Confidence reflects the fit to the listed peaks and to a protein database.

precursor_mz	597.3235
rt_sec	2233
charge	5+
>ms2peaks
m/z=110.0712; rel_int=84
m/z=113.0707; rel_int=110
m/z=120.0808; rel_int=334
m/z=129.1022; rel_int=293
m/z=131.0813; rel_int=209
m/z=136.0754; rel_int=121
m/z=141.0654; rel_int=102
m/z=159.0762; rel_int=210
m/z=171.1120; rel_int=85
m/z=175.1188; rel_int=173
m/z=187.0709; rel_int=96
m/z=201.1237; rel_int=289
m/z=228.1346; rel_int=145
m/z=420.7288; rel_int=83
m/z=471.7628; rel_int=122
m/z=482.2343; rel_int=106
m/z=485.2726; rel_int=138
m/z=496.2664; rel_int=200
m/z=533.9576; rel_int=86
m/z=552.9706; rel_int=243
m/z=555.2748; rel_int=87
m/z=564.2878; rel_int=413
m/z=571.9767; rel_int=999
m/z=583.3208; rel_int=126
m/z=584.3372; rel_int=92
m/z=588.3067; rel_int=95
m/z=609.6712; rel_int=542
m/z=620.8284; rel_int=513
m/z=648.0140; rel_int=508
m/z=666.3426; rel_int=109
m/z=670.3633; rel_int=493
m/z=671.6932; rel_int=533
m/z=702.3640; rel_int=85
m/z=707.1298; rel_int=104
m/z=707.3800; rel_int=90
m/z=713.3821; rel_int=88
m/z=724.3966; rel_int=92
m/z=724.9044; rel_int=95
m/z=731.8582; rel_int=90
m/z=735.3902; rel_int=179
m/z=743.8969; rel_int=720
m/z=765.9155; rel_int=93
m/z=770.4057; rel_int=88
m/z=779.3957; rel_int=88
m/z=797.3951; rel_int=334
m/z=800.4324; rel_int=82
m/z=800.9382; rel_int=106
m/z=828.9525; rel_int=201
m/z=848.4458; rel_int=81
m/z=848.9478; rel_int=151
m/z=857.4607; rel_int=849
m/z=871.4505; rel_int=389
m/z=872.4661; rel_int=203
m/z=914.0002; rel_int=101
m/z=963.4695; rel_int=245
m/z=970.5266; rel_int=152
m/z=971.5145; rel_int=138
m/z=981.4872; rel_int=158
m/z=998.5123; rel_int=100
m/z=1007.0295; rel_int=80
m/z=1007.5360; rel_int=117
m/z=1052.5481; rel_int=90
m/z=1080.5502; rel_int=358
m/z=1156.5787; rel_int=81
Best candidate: GTDIKLGEGVADLGGLFVLGTERHESRR (confident, 99%)
PTMs: none
Formula: C128H212N40O42
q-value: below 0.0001
Source protein: Protein translocase subunit SecA (secA, B2UPV6)
Location: 683-710
Precursor neutral mass: 2981.581 Da
Order taken from the database: G1-T2, D3-G9, G20-T21, R23-R27
Fragment annotation: 110.0712 -> Imm-H, 120.0808 -> Imm-F, 131.0813 -> a2, 141.0654 -> b2-H2O, 159.0762 -> b2, 171.1120 -> int. LG, 175.1188 -> y1, 187.0709 -> int. GE, 228.1346 -> int. GVA, 420.7288 -> y6++, 496.2664 -> y12+++, 533.9576 -> y13+++, 552.9706 -> y14+++, 555.2748 -> y9-H2O++, 564.2878 -> y9++, 571.9767 -> y15+++, 609.6712 -> y16+++, 620.8284 -> y10++, 648.0140 -> y17+++, 666.3426 -> y5-H2O, 670.3633 -> y11++, 671.6932 -> y18+++, 735.3902 -> y12-NH3++, 743.8969 -> y12++, 797.3951 -> b8-NH3, 800.4324 -> y13++, 800.9382 -> y13++ 13C, 828.9525 -> y14++, 848.4458 -> y15-H2O++, 848.9478 -> y15-NH3++, 857.4607 -> y15++, 871.4505 -> b9, 914.0002 -> y16++, 970.5266 -> b10, 971.5145 -> y17++, 998.5123 -> y18-NH3++, 1007.0295 -> y18++, 1007.5360 -> b21++, 1156.5787 -> b12

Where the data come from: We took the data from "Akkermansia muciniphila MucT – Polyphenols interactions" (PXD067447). The material is from Akkermansia muciniphila ATCC BAA-835. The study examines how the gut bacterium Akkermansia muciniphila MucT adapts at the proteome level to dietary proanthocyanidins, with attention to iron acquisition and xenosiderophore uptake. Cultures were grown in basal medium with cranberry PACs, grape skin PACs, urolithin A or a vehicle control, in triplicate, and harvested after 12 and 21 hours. The proteins underwent trypsin digestion. The fragmentation method was HCD, and the measurements were made on Orbitrap Exploris 480.